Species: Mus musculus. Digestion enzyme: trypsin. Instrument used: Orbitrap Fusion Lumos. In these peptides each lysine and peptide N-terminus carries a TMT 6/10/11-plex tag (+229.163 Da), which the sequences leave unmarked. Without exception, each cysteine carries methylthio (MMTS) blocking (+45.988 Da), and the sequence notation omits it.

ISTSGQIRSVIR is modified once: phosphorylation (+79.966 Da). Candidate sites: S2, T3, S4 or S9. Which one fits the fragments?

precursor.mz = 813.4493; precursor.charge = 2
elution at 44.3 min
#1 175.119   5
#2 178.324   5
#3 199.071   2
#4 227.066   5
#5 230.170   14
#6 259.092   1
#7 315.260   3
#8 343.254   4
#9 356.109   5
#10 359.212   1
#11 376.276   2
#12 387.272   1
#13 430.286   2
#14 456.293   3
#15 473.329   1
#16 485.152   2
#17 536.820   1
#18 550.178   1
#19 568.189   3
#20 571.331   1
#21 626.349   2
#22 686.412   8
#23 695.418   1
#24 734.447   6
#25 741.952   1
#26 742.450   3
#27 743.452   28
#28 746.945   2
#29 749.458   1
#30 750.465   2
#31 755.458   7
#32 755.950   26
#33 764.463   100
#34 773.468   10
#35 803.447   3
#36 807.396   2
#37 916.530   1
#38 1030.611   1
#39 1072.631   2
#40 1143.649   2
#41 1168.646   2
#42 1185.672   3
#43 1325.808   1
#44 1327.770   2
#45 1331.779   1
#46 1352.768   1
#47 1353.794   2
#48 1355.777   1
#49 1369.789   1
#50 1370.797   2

ion(s): b8(2+) at 536.820, b6 at 803.447 and b8 at 1072.631 | fits: S9 | does not fit: S4. The ions b8(2+) at 536.820, b6 at 803.447 and b8 at 1072.631 fit S9 and not T3. Take b2 at 430.286, b6 at 803.447 and b8 at 1072.631: this evidence fits S9 and not S2. The answer is S9, corresponding to ISTSGQIRS[Phospho]VIR.

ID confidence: confident, 99%
Explained peaks: 175.119 y1 | 230.170 tag ion | 315.260 a1 | 343.254 b1 | 387.272 y3 | 430.286 b2 | 456.293 y4-98 | 536.820 b8(2+) | 571.331 b9-98(2+) | 764.463 p-98(2+) | 803.447 b6 | 916.530 b7 | 1072.631 b8 | 1185.672 y11-98 | 1353.794 b11-98